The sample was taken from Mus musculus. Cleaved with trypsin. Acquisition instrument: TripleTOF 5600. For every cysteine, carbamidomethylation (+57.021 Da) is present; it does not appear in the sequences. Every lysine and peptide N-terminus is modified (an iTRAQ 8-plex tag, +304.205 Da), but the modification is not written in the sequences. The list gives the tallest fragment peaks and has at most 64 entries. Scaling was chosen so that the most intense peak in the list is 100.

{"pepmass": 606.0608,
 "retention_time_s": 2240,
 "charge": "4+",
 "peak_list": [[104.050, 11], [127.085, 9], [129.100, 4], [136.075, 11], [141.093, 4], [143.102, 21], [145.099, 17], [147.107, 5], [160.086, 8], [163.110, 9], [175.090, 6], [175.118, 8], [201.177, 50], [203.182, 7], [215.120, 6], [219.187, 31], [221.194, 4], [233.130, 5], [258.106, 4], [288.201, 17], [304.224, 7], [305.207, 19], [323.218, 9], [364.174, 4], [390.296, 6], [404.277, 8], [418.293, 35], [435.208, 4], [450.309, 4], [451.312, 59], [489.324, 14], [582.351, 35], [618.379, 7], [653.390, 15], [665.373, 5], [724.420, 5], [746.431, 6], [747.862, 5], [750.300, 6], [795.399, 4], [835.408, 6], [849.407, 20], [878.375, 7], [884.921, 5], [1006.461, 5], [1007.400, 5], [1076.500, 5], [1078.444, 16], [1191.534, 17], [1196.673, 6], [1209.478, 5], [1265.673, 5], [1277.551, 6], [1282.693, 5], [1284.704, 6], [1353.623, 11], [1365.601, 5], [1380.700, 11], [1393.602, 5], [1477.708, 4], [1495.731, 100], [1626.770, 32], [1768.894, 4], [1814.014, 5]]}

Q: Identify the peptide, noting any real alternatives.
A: LAEQAERYDDMAAAMK (confidence 0.99)

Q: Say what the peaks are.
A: 1495.73 b10 | 451.31 y1 | 582.35 y2 | 418.29 b1 | 1626.77 b11 | 849.41 b12++ | 653.39 y3 | 489.32 b2 | 104.05 imm. M | 136.08 imm. Y | 1380.70 b9 | 618.38 b3 | 390.30 a1 | 746.43 b4 | 1265.67 b8 | 884.92 b13++ | 724.42 y4 | 258.11 internal-EQ | 1477.71 b10-H2O

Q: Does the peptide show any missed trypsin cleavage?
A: 1, after R7.

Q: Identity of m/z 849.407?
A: m/z 849.407 is due to b12++, that is, the first 12 residues (LAEQAERYDDMA), charge 2+.